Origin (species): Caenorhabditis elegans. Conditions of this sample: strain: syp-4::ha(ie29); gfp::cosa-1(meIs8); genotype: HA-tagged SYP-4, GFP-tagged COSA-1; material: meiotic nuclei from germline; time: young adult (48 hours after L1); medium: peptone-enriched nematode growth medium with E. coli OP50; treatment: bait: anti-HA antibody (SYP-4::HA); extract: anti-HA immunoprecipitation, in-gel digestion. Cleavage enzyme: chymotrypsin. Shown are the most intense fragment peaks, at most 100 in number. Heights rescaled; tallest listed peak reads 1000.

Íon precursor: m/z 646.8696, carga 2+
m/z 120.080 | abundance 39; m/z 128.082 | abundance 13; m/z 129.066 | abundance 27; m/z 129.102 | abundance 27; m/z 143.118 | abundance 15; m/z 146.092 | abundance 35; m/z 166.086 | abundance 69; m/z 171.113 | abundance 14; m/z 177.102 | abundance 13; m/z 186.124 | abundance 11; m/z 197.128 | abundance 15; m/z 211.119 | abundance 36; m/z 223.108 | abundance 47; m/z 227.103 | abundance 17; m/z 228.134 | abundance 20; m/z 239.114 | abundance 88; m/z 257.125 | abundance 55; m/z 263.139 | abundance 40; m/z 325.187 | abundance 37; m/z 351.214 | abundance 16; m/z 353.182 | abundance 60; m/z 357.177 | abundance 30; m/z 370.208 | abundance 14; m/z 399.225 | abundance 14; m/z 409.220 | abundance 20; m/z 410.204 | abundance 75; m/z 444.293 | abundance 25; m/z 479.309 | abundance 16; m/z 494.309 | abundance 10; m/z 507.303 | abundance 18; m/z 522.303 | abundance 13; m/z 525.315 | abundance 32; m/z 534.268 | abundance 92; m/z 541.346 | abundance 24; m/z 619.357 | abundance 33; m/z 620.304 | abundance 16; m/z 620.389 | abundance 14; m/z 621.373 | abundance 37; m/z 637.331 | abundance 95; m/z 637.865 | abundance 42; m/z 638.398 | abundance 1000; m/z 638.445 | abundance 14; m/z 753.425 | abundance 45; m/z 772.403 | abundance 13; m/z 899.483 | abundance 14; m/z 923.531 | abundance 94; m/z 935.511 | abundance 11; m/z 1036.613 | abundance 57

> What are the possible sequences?
QQIGIDPPRGVL
Reliability: confident

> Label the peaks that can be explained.
143.12 -> internal-IG-CO, 171.11 -> internal-IG, 239.11 -> b2-H2O+, 257.13 -> b2+, 351.21 -> internal-PPR, 353.18 -> b3-NH3+, 370.21 -> b3+, 399.23 -> internal-IGID, 409.22 -> b4-H2O+, 410.20 -> b4-NH3+, 444.29 -> y4+, 507.30 -> internal-PPRGV, 522.30 -> b5-H2O+, 541.35 -> y5+, 621.37 -> y6-NH3+, 637.33 -> b6-H2O+, 637.87 -> parent-H2O++, 638.40 -> y6+, 753.43 -> y7+, 923.53 -> y9+, 1036.61 -> y10+

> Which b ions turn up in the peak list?
b2 and b3.

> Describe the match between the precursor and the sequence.
The m/z should be 646.8697 in theory, so the error is -0.1 ppm.

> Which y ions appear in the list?
y4, y5, y6, y7, y9 and y10.